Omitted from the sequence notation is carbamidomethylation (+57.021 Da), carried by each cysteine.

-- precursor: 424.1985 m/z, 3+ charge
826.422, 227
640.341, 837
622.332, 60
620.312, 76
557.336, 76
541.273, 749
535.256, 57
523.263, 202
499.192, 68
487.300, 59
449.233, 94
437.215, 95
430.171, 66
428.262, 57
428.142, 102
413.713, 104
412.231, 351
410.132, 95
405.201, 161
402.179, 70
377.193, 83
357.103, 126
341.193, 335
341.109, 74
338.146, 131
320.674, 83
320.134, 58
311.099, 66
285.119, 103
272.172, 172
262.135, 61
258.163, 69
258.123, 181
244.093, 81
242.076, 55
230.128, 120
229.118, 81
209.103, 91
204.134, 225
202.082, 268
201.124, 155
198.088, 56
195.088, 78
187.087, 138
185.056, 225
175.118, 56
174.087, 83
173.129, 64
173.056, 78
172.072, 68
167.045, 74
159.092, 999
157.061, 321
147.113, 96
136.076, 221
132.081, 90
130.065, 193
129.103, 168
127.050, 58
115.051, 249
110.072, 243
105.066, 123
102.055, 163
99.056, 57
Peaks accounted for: 147.11 y1 +K; 204.13 y2 +G; 341.19 y3 +H; 412.23 y4 +A; 541.27 y5 +E; 640.34 y6 +V; 320.67 y6(2+); 826.42 y7 +W; 413.71 y7(2+); 449.23 y8(2+) +A; 535.26 y10(2+) +GD; 202.08 b2 +SN; 129.10 y1-18; 523.26 y5-18; 262.14 y5-18(2+); 622.33 y6-18; 405.20 y7-17(2+); 185.06 b2-17; 242.08 b3-17; 357.10 b4-17; 428.14 b5-17; 174.09 a2; 172.07 int NG; 173.06 int GD; 195.09 int HG; 201.12 int VE-28; 209.10 int AH; 229.12 int VE; 230.13 int AW-28; 244.09 int GDA; 258.12 int AW; 320.13 int EAH-18; 338.15 int EAH; 430.17 int GDAW; 437.22 int VEAH; 102.06 immonium E; 110.07 immonium H; 159.09 immonium W
Proposed sequence: SNGDAWVEAHGK, 0.99
Mass error: -0.1 ppm; Bond coverage: 9 of 11; Precursor neutral mass: 1269.574 Da; Stretches of unproven order: S1-N2, G3-D4

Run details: Sample origin: Homo sapiens. Recorded for this sample: run type: fraction series; strain: Hep3B; material: cells; health: hepatocellular carcinoma; method: Q Exactive, data-dependent LC-MS/MS; fraction: fraction 18. Dissociation method: HCD.